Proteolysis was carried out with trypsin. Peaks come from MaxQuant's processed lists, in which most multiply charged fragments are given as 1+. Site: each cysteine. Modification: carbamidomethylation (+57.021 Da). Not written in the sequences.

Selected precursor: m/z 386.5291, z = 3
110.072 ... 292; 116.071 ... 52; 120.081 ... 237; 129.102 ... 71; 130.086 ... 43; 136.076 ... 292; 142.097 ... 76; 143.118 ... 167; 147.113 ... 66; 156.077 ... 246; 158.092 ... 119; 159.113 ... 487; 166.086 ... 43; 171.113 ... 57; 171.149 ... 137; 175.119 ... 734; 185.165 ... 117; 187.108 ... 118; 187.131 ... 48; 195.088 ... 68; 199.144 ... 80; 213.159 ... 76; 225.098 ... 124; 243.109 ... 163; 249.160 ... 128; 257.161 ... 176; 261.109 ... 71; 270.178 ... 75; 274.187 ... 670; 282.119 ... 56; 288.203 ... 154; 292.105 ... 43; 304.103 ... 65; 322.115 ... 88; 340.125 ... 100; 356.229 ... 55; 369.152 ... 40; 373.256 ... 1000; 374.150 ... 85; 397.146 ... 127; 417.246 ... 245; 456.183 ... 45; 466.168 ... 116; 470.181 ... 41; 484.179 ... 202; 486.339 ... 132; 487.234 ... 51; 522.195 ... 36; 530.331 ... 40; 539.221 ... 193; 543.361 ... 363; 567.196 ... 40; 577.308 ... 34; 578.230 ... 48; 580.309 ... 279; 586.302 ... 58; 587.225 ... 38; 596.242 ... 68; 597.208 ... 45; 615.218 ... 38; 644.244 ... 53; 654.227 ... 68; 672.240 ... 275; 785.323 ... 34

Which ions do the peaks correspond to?
ion	m/z
y1	175.119
y2	274.187
y3	373.256
y3 2+	187.131
y4	486.339
y5	543.361
b3	340.125
b4	397.146
b5	484.179
b6	615.218
b7	672.240
b8	785.323
y1-NH3	158.092
y2-NH3	257.161
y3-NH3	356.229
b3-H2O	322.115
b5-H2O	466.168
b6-H2O	597.208
b7-H2O	654.227
a4	369.152
a5	456.183
a6	587.225
a7	644.244
internal GL-CO	143.118
internal GL	171.113
internal VV-CO	171.149
internal LV-CO	185.165
internal HG	195.088
internal VV	199.144
internal LV	213.159
internal SH	225.098
internal SHG	282.119
immonium H	110.072

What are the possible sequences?
DSHGSMGLVVR (secure)

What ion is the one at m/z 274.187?
m/z 274.187 = y2; the last 2 residues (VR), charge 1+.

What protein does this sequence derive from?
Regulator of chromosome condensation isoform X1 (LOC118276655, A0A9R0DF94, Spodoptera frugiperda), residues 158 to 168; the same sequence is also encoded elsewhere (other genes: 1).

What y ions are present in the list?
y1, y2, y3, y4 and y5.

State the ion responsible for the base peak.
m/z: 373.256 | Ion: y3 | Description: the last 3 residues (VVR), charge 1+